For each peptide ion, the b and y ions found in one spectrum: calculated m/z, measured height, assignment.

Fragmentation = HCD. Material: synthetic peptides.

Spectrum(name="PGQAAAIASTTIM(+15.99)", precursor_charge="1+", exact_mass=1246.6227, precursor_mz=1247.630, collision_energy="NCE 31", ms2={166.053: (5, "y1"), 279.137: (8, "y2"), 283.140: (54, "b3"), 354.177: (36, "b4"), 380.185: (7, "y3"), 425.214: (41, "b5"), 496.251: (100, "b6"), 568.265: (2, "y5"), 609.336: (60, "b7"), 639.302: (4, "y6"), 680.373: (38, "b8"), 752.386: (3, "y7"), 767.405: (17, "b9"), 823.423: (3, "y8"), 868.452: (5, "b10"), 969.500: (6, "b11")})

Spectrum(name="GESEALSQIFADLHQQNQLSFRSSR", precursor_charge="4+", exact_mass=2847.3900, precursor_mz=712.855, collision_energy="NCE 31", ms2={175.119: (4, "y1"), 187.071: (29, "b2"), 274.103: (12, "b3"), 349.183: (1, "y3"), 370.196: (2, "y6++"), 403.146: (4, "b4"), 426.738: (2, "y7++"), 474.183: (5, "b5"), 490.767: (1, "y8++"), 496.587: (7, "y12+++"), 534.282: (7, "y13+++"), 547.789: (2, "y9++"), 572.624: (3, "y14+++"), 587.267: (3, "b6"), 596.303: (8, "y15+++"), 611.818: (7, "y10++"), 645.326: (28, "y16+++"), 675.847: (17, "y11++"), 683.020: (24, "y17+++"), 725.707: (3, "y18+++"), 744.377: (26, "y12++"), 754.717: (32, "y19+++"), 792.412: (13, "y20+++"), 800.919: (34, "y13++"), 816.091: (6, "y21+++"), 858.432: (29, "y14++"), 893.951: (43, "y15++"), 967.485: (100, "y16++"), 1024.027: (46, "y17++"), 1088.056: (9, "y18++"), 1131.572: (24, "y19++"), 1188.114: (4, "y20++"), 1223.633: (2, "y21++")})

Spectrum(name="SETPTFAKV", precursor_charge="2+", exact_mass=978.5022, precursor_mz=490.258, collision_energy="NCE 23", ms2={118.086: (6, "y1"), 217.082: (83, "b2"), 246.181: (10, "y2"), 317.218: (6, "y3"), 318.130: (39, "b3"), 331.697: (15, "y6++"), 382.221: (41, "y7++"), 431.719: (3, "b8++"), 464.287: (4, "y4"), 565.334: (5, "y5"), 662.387: (100, "y6"), 734.336: (4, "b7"), 763.435: (82, "y7")})

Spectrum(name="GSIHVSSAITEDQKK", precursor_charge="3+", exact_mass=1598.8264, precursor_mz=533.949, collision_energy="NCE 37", ms2={147.113: (17, "y1"), 275.208: (26, "y2"), 324.172: (6, "y5++"), 374.695: (15, "y6++"), 395.204: (41, "b4"), 403.266: (18, "y3"), 431.237: (2, "y7++"), 477.256: (2, "b10++"), 494.272: (48, "b5"), 518.293: (35, "y4"), 581.304: (16, "b6"), 647.336: (38, "y5"), 668.336: (16, "b7"), 739.373: (54, "b8"), 748.384: (100, "y6"), 852.457: (8, "b9"), 861.468: (12, "y7"), 932.505: (3, "y8"), 1019.537: (2, "y9"), 1106.569: (10, "y10")})

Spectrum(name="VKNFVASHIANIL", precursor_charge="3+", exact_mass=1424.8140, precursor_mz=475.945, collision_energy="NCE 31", ms2={132.102: (84, "y1"), 228.171: (23, "b2"), 245.186: (6, "y2"), 342.214: (6, "b3"), 442.243: (29, "b8++"), 489.282: (10, "b4"), 498.785: (15, "b9++"), 534.303: (30, "b10++"), 588.350: (5, "b5"), 591.325: (100, "b11++"), 647.867: (8, "b12++"), 659.388: (4, "b6"), 746.420: (4, "b7"), 883.478: (13, "b8"), 996.562: (5, "b9"), 1067.600: (10, "b10"), 1181.643: (9, "b11")})

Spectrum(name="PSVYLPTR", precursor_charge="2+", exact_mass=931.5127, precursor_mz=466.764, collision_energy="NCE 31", ms2={175.119: (12, "y1"), 185.092: (44, "b2"), 284.160: (16, "b3"), 373.219: (38, "y3"), 447.224: (7, "b4"), 486.303: (30, "y4"), 560.308: (2, "b5"), 649.367: (89, "y5"), 748.435: (60, "y6"), 835.467: (100, "y7")})

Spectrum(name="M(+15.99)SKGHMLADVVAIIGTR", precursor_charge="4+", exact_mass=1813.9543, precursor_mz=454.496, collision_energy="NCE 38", ms2={175.119: (32, "y1"), 223.640: (1, "y4++"), 235.075: (2, "b2"), 276.167: (6, "y2"), 333.188: (62, "y3"), 344.649: (17, "b6++"), 401.191: (13, "b7++"), 436.710: (10, "b8++"), 446.272: (73, "y4"), 494.223: (100, "b9++"), 543.757: (15, "b10++"), 557.250: (12, "b5"), 559.356: (18, "y5"), 630.393: (22, "y6"), 688.291: (9, "b6"), 801.375: (2, "b7"), 987.439: (10, "b9"), 1086.507: (2, "b10")})

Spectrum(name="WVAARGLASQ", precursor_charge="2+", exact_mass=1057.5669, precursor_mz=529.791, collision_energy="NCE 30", ms2={147.076: (15, "y1"), 234.108: (13, "y2"), 286.155: (20, "b2"), 305.146: (2, "y3"), 357.192: (3, "b3"), 456.756: (1, "b9++"), 584.330: (2, "b5"), 631.352: (2, "y6"), 702.389: (11, "y7"), 754.436: (6, "b7"), 773.426: (100, "y8"), 825.473: (14, "b8"), 872.495: (21, "y9"), 912.505: (11, "b9")})

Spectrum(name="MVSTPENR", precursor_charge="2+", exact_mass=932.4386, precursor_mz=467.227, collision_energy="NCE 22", ms2={231.116: (44, "b2"), 258.132: (3, "y4++"), 289.162: (2, "y2"), 318.148: (5, "b3"), 401.706: (1, "y7++"), 419.196: (2, "b4"), 515.257: (24, "y4"), 616.305: (8, "y5"), 703.337: (100, "y6"), 802.405: (9, "y7")})

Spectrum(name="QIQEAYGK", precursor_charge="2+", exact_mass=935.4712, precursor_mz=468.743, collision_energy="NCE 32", ms2={147.113: (32, "y1"), 204.134: (100, "y2"), 242.150: (16, "b2"), 348.172: (2, "y6++"), 367.198: (65, "y3"), 438.235: (58, "y4"), 567.277: (52, "y5"), 695.336: (62, "y6"), 733.352: (1, "b6"), 790.373: (8, "b7"), 808.420: (8, "y7")})

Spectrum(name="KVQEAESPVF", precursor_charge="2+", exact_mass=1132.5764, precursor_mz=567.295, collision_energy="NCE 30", ms2={166.086: (88, "y1"), 265.155: (3, "y2"), 343.179: (2, "b6++"), 356.229: (5, "b3"), 362.207: (19, "y3"), 386.695: (8, "b7++"), 435.222: (16, "b8++"), 449.239: (8, "y4"), 485.272: (6, "b4"), 556.309: (6, "b5"), 685.352: (20, "b6"), 772.384: (100, "b7"), 869.436: (5, "b8"), 968.505: (58, "b9")})